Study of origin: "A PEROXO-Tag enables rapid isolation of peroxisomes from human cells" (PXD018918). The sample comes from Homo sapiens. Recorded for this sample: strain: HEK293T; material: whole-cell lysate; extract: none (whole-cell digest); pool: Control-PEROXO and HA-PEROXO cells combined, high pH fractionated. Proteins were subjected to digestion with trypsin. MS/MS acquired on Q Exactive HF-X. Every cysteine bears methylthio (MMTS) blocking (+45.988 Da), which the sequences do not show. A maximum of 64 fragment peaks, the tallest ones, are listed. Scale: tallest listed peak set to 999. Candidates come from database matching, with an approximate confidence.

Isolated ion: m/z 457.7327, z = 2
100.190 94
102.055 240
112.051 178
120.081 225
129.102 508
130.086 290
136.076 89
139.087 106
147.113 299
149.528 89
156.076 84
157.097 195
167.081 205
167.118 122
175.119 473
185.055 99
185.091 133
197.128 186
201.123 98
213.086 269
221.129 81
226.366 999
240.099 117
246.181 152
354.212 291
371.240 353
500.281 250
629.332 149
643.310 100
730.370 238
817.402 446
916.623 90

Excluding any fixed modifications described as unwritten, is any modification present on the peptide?
No modifications to list.

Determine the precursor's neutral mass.
With 1.00728 as the proton mass, (m/z − 1.00728) × 2 = 913.451 Da.

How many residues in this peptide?
Peptide length = 8 residues.

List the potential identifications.
1. PSTEEPVR | confident, 99%

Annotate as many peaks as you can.
175.119 [y1]; 371.240 [y3]; 500.281 [y4]; 629.332 [y5]; 730.370 [y6]; 817.402 [y7]; 185.091 [b2]; 354.212 [y3-NH3]; 167.081 [b2-H2O]; 157.097 [a2]; 102.055 [imm. E]